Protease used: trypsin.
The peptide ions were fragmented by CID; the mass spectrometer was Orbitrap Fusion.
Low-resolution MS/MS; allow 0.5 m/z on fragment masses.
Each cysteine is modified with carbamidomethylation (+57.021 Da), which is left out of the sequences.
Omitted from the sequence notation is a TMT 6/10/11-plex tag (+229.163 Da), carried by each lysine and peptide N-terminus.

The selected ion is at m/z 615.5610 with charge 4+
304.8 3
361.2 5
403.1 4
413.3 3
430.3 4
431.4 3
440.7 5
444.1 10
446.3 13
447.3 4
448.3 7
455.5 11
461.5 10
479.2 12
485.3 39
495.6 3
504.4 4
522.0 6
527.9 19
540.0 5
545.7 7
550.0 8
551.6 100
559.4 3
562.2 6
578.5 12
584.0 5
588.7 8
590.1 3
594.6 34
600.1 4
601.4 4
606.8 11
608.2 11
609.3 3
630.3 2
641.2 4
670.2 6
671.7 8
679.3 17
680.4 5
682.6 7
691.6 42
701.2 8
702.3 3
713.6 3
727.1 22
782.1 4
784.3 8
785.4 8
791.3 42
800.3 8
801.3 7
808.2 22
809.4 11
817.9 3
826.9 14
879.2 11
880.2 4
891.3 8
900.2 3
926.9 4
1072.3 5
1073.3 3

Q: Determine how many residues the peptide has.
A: The peptide is 19 residues long.

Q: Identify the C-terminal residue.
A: R = arginine.

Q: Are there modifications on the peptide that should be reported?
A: No.

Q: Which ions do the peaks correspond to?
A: 361.2 (y3) | 444.1 (b4^2+) | 448.3 (y4) | 550.0 (b6^2+) | 578.5 (b7^2+) | 590.1 (y5-H2O) | 608.2 (y5) | 609.3 (y5 13C) | 679.3 (y6) | 680.4 (y6 13C) | 691.6 (b9^2+) | 727.1 (b10^2+) | 791.3 (b11^2+ or y7-NH3) | 808.2 (y7) | 809.4 (y7 13C) | 826.9 (b12^2+) | 879.2 (y8) | 891.3 (b13^2+)

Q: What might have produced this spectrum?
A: IKADPDGPEAQAEACSGER
Match confidence: confident
Next best: none found

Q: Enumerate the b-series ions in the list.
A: b4, b6, b7, b9, b10, b12 and b13.

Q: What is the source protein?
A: H/ACA ribonucleoprotein complex subunit 2 (NHP2, Q9NX24), residues 4 to 22.

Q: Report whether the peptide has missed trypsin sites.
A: 1, namely after K2.

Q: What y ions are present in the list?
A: y3, y4, y5, y6, y7 and y8.